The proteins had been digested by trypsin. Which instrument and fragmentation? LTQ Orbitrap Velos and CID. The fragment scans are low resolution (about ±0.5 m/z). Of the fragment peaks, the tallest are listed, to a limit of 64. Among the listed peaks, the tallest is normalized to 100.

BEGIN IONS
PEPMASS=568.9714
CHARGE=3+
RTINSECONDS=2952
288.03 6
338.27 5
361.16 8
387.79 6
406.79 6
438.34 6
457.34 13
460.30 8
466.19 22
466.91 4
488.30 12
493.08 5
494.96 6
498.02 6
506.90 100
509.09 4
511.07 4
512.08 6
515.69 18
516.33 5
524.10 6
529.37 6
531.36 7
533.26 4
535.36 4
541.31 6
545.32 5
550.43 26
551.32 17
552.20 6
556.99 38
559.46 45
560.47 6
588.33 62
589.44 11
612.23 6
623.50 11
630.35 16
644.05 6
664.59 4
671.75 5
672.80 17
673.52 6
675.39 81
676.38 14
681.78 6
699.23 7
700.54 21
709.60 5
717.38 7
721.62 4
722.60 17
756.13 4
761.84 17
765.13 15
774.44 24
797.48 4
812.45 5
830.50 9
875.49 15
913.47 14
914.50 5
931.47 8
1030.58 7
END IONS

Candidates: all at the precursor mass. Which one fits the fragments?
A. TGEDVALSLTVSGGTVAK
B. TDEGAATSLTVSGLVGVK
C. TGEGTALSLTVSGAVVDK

Best fit: C
Matching b and y ions: 3 for A, 2 for B and 18 for C.

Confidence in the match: near certain
Interpreted peaks: 506.90 is b11-H2O++; 675.39 is y7+; 588.33 is y6+; 559.46 is b12++; 550.43 is b12-H2O++; 774.44 is y8+; 466.19 is b10++; 700.54 is y15-H2O++; 515.69 is b11++; 672.80 is b15++; 722.60 is b16++; 630.35 is b7+ or y13++; 765.13 is y16-H2O++; 875.49 is y9+; 913.47 is b10-H2O+; 676.38 is y7+ iso1; 457.34 is b10-H2O++; 589.44 is y6+ iso1; 623.50 is b14++; 830.50 is b9+; 931.47 is b10+; 460.30 is y4+; 361.16 is y3+; 531.36 is y5+; 717.38 is b8+; 1030.58 is b11+; 438.34 is y9++; 494.96 is y10++; 812.45 is b9-H2O+; 709.60 is y15++; 914.50 is b10-H2O+ iso1